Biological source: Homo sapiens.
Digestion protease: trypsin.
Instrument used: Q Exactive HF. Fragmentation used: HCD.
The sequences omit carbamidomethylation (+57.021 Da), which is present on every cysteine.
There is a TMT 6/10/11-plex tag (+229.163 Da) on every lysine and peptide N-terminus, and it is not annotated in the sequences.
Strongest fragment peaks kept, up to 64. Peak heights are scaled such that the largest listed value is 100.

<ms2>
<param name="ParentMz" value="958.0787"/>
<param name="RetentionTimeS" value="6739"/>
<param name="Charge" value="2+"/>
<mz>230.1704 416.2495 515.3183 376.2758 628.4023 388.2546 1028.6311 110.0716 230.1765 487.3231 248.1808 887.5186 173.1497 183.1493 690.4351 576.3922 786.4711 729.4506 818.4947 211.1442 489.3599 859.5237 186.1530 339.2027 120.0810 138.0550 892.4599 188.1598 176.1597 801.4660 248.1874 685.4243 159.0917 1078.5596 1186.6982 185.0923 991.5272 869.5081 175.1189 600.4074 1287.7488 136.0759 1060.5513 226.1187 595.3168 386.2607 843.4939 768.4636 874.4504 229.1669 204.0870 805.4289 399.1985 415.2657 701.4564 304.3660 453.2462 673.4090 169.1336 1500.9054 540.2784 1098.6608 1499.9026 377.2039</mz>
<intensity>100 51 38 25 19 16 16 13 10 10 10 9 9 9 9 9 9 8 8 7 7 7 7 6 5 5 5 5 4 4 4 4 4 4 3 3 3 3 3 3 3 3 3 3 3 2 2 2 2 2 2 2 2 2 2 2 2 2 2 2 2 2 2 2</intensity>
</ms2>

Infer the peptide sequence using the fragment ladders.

Converting the precursor at m/z 958.0787 (2+) to neutral mass gives 1914.143 Da.

y ions: C-terminus first, starting mass water plus a proton (19.018):
y1 376.2758: +357.2580 = K(+229.16)
y2 489.3599: +113.0841 = L/I
y3 576.3922: +87.0323 = S
y4 690.4351: +114.0429 = N
y5 818.4947: +128.0596 = Q
y7 1028.6311: +210.1364 = a gap that fits L/I + P (order open)
y9 1186.6982: +158.0671 = a gap that fits A + S, or G + T (order open)
y10 1287.7488: +101.0506 = T
y12 1499.9026: +212.1538 = a gap that fits L/I + V (order open)
Intact peptide (MH+) less the final y ion: 415.25 = W with the terminal +229.16

b series, N-terminal residue first, counted from a proton (1.007):
b1 416.2495: +415.2422 = W with the terminal +229.16
b2 515.3183: +99.0688 = V
b3 628.4023: +113.0840 = L/I
b4 729.4506: +101.0483 = T
b5 786.4711: +57.0205 = G
b6 887.5186: +101.0475 = T

Together the steps give WVLTGT[210.1364 Da]QNSLK, with each open stretch written as its mass. Leu and Ile weigh the same, so both are written L.

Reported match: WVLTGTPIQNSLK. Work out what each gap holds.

- PI: calculated 210.137, observed 210.1364
Peptide mass: 1914.134 Da (calculated).

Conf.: 0.99
Interpreted peaks: 159.0917: imm(W), 183.1493: int. PI-CO, 211.1442: int. PI, 230.1704: intact tag, 339.2027: int. PIQ, 376.2758: y1, 388.2546: a1, 416.2495: b1, 453.2462: int. PIQN, 487.3231: a2, 489.3599: y2, 515.3183: b2, 540.2784: int. PIQNS, 576.3922: y3, 600.4074: a3, 628.4023: b3, 673.4090: y4-NH3, 690.4351: y4, 701.4564: a4, 729.4506: b4, 768.4636: b5-H2O, 786.4711: b5, 801.4660: y5-NH3, 818.4947: y5, 859.5237: a6, 869.5081: b6-H2O, 887.5186: b6, 1028.6311: y7, 1186.6982: y9, 1287.7488: y10, 1499.9026: y12, 1500.9054: y12 13C